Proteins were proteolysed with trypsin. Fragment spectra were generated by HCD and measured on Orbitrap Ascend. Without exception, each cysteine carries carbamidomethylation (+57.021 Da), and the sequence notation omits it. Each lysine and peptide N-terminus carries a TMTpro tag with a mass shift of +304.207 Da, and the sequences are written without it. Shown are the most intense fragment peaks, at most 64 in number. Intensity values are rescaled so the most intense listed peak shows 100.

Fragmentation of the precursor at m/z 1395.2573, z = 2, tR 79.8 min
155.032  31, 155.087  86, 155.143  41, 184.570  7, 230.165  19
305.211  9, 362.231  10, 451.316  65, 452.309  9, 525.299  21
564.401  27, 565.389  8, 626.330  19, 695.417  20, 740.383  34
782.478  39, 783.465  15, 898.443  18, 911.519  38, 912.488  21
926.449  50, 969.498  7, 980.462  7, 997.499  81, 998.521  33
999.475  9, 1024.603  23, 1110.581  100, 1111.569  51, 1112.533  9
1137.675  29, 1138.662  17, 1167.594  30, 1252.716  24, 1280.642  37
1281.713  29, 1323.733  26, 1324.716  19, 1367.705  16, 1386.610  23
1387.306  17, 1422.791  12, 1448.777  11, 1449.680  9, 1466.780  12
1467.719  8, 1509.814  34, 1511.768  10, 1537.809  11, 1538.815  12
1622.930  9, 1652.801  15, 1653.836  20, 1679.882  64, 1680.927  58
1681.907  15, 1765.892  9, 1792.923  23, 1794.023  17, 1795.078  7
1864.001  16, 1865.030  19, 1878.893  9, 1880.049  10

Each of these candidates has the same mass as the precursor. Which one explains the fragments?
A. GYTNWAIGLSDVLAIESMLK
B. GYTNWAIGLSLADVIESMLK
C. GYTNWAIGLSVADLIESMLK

GYTNWAIGLSVADLIESMLK, candidate C.

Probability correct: 99%
Interpreted peaks: b7 at 1110.581, b6 at 997.499, y1 at 451.316, b5 at 926.449, y4 at 782.478, y5 at 911.519, y11 at 1509.814, b4 at 740.383, b8 at 1167.594, y7 at 1137.675, y2 at 564.401, y9 at 1323.733, y8 at 1252.716, y6 at 1024.603, b2 at 525.299, b3 at 626.330, b10 at 1367.705, b12 iso1 at 1538.815, y10 at 1422.791, b11 at 1466.780, b11-H2O at 1448.777, b12 at 1537.809, b1 at 362.231, whole tag at 305.211, y12 at 1622.930, b6-NH3 at 980.462, a6 at 969.498